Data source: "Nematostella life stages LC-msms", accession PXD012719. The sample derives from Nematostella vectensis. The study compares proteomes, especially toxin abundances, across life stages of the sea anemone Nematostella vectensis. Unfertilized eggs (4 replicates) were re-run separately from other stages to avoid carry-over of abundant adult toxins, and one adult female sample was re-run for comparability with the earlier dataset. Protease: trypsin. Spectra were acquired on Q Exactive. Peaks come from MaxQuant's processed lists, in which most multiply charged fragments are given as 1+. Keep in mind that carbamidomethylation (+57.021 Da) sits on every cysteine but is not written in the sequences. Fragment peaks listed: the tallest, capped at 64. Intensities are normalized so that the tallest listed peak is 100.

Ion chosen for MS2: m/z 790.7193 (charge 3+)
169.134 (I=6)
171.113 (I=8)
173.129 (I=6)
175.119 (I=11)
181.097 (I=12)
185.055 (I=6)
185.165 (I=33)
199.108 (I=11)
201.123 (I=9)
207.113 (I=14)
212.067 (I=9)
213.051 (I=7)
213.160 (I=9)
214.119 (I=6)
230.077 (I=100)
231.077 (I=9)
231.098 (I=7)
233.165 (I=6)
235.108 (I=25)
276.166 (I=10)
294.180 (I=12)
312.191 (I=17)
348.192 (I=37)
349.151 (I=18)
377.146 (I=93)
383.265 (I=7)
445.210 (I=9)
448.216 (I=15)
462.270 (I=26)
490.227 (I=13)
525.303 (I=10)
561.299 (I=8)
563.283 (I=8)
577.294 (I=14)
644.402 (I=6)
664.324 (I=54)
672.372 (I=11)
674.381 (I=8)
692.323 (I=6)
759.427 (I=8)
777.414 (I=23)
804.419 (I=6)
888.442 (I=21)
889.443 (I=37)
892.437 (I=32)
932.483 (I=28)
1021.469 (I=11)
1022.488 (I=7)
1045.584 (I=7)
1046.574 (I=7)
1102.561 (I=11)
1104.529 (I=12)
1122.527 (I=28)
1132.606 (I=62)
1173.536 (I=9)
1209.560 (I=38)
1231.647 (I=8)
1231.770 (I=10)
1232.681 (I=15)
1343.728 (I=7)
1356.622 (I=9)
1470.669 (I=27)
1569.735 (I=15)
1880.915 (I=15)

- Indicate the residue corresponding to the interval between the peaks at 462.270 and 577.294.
  The residue mass of aspartate (D) is 115.027, which matches the gap of 115.024.

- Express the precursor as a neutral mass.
  Computed: 2369.136 Da. Method: (m/z − 1.00728) × 3.

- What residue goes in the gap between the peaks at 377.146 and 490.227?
  The separation is 113.081, consistent with leucine or isoleucine (L/I) at residue mass 113.084.

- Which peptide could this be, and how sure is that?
  1) DNFIPTIVNFSTEDISDSVTR 0.99

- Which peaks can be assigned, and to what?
  175.119 y1, 276.166 y2, 462.270 y4, 577.294 y5, 664.324 y6, 777.414 y7, 892.437 y8, 1021.469 y9, 1122.527 y10, 1209.560 y11, 1356.622 y12, 1470.669 y13, 1569.735 y14, 1880.915 y17, 230.077 b2, 377.146 b3, 490.227 b4, 1104.529 y10-18, 212.067 b2-18, 213.051 b2-17, 349.151 a3, 171.113 int. PT-28, 173.129 int. IS-28, 181.097 int. PT-18, 185.165 int. IV-28, 199.108 int. PT, 201.123 int. IS, 207.113 int. FS-28, 213.160 int. IV, 214.119 int. VN, 231.098 int. TE, 235.108 int. FS, 294.180 int. IPT-18, 312.191 int. IPT, 448.216 int. VNFS, 525.303 int. PTIVN, 672.372 int. PTIVNF

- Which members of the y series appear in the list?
  y1, y2, y4, y5, y6, y7, y8, y9, y10, y11, y12, y13, y14 and y17.

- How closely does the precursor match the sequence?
  Error in ppm: -1.1 (calculated m/z 790.7202).

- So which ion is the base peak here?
  m/z 230.077 is assigned as b2, that is, the first 2 residues (DN), charge 1+.